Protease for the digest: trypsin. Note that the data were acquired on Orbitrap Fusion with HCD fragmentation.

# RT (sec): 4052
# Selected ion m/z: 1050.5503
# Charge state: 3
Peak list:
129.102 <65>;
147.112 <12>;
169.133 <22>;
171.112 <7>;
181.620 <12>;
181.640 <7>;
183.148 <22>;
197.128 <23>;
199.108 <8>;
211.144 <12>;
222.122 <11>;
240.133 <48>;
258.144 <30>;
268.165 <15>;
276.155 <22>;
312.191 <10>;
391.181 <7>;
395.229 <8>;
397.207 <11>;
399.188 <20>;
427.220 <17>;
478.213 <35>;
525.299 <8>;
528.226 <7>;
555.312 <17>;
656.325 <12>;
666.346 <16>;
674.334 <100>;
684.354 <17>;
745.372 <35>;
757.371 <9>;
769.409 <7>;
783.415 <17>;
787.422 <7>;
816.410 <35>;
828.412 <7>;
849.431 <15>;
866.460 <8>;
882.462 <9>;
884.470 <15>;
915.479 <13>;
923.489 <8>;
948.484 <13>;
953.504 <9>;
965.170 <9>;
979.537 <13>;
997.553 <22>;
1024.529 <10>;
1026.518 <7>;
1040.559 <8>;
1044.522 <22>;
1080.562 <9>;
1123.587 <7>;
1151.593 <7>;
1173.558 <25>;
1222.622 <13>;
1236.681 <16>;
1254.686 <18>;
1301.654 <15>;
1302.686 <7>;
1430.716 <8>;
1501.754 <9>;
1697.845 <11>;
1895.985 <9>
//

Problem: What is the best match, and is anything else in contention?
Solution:
#1 EKPITDKEVTIPTPVAEKEEVAAPVSDEK, 99%

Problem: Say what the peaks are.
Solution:
ion	m/z
y1-H2O	129.102
y1	147.112
internal PV-CO	169.133
internal VA	171.112
internal PI-CO	183.148
internal PV	197.128
internal PT	199.108
internal PI	211.144
b2-H2O	240.133
b2	258.144
internal PVA	268.165
y2	276.155
internal PIT	312.191
y3	391.181
internal PTPV	395.229
internal PVAE	397.207
internal PVSD	399.188
internal PITD	427.220
y4	478.213
internal PVAEK	525.299
internal PVSDE	528.226
internal PITDK	555.312
y6-H2O	656.325
b6-H2O	666.346
y6	674.334
b6	684.354
y7	745.372
y8	816.410
y16++	849.431
y9	915.479
b8-H2O	923.489
y18++	948.484
y10-H2O	1026.518
b9	1040.559
y10	1044.522
b10-H2O	1123.587
y11	1173.558
b11-H2O	1236.681
b11	1254.686
y12	1301.654
y16	1697.845

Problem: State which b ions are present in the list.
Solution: b2, b6, b9 and b11.

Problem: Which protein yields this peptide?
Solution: Patellin-1 (PATL1, Q56WK6), residues 20 to 48 (not unique: other genes encoding it, 4).